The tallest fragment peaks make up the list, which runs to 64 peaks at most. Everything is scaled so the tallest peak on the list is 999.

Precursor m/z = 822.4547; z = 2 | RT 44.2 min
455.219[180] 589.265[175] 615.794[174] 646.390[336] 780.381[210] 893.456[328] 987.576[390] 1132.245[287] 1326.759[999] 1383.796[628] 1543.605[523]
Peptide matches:
* M[Oxidation]LGPEIDLIVADITK, 60%
* other, 40%
Neutral mass: 1642.895 Da
Assignments: {"1326.759": "y(12)", "1383.796": "y(13)", "987.576": "y(9)"}

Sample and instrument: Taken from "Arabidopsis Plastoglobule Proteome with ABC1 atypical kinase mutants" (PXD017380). This sample is of Arabidopsis thaliana origin. Conditions of this sample: strain: Col-0; time: 2.5 weeks growth; medium: soil, 16 hour photoperiod. Proteolytic enzyme: trypsin. What were the spectra measured on? Q Exactive.